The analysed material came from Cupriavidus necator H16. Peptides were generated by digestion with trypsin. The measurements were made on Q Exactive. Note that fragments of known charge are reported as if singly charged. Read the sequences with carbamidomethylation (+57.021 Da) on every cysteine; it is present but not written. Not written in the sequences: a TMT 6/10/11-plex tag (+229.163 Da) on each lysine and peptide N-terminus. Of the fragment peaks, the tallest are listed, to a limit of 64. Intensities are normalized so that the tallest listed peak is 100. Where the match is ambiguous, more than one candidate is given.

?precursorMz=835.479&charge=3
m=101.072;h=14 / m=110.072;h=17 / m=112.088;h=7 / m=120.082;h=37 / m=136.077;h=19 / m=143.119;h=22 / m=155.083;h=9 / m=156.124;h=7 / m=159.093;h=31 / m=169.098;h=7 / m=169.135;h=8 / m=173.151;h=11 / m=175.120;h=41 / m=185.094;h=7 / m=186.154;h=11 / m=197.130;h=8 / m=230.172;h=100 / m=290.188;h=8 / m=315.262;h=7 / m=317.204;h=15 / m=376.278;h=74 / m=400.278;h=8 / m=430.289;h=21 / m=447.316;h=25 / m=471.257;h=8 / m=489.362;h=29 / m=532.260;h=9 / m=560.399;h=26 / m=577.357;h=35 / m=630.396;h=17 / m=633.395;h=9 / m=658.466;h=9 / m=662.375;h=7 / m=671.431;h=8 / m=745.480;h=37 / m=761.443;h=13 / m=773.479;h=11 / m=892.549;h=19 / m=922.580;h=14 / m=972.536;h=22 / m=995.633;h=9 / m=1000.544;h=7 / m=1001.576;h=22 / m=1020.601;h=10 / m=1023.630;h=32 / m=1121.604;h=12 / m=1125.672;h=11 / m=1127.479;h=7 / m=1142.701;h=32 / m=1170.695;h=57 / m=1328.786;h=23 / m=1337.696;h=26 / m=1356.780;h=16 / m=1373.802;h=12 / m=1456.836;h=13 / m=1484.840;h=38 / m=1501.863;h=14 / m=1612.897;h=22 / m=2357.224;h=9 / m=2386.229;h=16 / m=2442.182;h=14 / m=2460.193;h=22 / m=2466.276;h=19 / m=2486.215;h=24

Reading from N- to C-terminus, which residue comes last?
K (lysine).

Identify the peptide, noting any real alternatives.
* AKYTTFWQQFGQALK [99%]

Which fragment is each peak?
101.072 (Q immonium), 120.082 (F immonium), 136.077 (Y immonium), 159.093 (W immonium), 230.172 (whole tag), 376.278 (y1), 489.362 (y2), 560.399 (y3), 658.466 (b2), 671.431 (y4-NH3), 745.480 (y5), 892.549 (y6), 922.580 (b4), 995.633 (a5), 1020.601 (y7), 1023.630 (b5), 1142.701 (a6), 1170.695 (b6), 1328.786 (a7), 1356.780 (b7), 1456.836 (a8), 1484.840 (b8), 1612.897 (b9)

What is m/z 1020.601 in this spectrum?
m/z 1020.601 is assigned as y7, that is, the last 7 residues (QFGQALK), charge 1+.

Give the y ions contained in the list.
y1, y2, y3, y5, y6 and y7.

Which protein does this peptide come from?
Chaperone protein HtpG (htpG, Q0K8D7), residues 378 to 392.

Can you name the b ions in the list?
b2, b4, b5, b6, b7, b8 and b9.